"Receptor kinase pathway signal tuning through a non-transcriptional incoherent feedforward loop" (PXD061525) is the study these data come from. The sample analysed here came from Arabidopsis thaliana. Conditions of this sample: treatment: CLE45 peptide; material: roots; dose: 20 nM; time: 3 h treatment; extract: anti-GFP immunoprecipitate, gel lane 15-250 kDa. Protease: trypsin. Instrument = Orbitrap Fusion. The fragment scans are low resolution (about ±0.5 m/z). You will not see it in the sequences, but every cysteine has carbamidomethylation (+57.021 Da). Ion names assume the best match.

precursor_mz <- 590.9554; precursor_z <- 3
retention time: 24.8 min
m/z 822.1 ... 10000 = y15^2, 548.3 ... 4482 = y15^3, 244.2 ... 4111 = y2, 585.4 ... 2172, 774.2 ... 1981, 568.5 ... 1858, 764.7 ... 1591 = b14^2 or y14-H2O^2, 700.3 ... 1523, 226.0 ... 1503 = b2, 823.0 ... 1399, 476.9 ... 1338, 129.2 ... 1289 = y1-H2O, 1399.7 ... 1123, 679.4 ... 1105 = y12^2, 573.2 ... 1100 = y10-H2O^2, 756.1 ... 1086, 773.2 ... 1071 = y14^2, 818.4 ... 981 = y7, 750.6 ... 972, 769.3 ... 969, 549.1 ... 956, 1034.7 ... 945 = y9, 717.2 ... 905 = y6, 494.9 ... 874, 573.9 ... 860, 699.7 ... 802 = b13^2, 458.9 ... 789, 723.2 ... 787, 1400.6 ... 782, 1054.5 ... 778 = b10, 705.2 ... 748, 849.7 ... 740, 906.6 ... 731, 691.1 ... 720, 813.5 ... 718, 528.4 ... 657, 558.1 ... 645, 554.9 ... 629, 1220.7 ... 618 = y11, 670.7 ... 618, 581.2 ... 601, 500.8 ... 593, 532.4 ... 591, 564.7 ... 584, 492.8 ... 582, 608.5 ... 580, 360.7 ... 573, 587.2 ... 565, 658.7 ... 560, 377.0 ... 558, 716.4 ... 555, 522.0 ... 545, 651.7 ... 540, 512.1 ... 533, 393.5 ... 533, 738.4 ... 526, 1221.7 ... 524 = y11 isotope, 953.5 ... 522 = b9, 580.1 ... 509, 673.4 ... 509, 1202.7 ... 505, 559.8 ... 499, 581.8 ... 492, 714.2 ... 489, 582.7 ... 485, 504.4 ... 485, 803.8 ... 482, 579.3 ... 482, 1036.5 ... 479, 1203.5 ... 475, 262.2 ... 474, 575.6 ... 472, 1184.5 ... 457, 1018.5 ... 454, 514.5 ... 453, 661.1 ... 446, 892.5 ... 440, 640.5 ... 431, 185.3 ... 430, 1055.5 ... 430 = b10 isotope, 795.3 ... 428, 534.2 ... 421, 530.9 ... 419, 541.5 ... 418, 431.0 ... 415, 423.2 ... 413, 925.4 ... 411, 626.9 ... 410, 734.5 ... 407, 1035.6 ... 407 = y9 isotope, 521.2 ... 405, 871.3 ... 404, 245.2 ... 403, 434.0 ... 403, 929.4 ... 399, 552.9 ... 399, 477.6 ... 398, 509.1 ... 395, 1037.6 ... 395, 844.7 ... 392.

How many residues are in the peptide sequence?
16 amino acid residues.

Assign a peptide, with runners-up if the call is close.
KPTSHGEESTKSEEPK
Match confidence: high
Runners-up: -

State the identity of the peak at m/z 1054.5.
The peak at m/z 1054.5 is the ion b10, which here means the first 10 residues (KPTSHGEEST), charge 1+.